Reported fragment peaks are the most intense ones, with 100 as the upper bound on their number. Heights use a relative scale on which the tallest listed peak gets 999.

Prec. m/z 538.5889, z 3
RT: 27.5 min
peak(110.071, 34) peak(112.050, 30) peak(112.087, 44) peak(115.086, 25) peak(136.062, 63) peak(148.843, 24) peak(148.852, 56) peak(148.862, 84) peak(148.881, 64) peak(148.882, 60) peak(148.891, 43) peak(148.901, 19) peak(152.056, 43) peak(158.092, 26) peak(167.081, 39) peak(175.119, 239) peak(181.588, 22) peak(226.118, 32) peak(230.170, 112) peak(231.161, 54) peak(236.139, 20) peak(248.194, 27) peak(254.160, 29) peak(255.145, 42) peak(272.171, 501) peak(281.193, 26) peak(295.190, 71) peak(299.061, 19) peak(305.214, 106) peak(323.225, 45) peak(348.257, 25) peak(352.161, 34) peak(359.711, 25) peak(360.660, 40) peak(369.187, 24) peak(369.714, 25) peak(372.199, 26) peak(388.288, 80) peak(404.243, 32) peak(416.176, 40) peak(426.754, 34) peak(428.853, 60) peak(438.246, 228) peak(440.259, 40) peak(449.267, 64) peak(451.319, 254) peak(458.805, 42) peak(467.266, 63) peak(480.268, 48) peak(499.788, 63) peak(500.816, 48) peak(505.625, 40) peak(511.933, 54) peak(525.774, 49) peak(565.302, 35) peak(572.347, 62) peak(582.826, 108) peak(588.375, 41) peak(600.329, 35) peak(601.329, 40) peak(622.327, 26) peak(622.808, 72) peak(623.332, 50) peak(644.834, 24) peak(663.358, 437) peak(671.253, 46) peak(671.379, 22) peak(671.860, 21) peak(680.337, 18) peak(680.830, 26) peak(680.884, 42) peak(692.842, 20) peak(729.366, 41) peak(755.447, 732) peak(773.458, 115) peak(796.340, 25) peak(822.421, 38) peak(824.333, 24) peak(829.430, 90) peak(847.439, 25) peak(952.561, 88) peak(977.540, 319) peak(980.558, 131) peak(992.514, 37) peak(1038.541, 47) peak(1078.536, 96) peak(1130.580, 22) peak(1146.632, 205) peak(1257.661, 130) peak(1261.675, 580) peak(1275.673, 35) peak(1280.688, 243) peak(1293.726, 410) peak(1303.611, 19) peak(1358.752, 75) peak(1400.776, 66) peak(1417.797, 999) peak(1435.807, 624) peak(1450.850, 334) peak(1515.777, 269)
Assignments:
112.087 → immonium R-17
158.092 → y1-17
175.119 → y1
231.161 → b1^2
254.160 → y2-18
255.145 → y2-17
272.171 → y2
295.190 → b2^2
305.214 → cleaved tag
426.754 → b5-98^2
438.246 → y4-98
572.347 → b2-17
622.808 → b8-98^2
663.358 → y6-98
755.447 → b4-98
980.558 → b6-98
1078.536 → b6
Candidate: (tmtpro)-RQPS(ph)PQPS(ph)PR, probability 99%
Chemical formula: C56[13C]7H107N19[15N]2O24P2 | Calculated mass: 1612.7449 Da | Mass error: +0.0 ppm | Bonds covered: 5 of 9 | Source protein: Serine/arginine repetitive matrix protein 2 (Srrm2, Q8BTI8) | Observed mass: 1612.745 Da

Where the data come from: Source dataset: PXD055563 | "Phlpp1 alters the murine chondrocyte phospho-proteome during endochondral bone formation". Species of origin: Mus musculus. Sample details: material: chondrocytes; extract: phosphopeptide enriched (Fe-NTA); fraction: 12. Proteolytic enzyme: trypsin. Instrument: Orbitrap Fusion Lumos.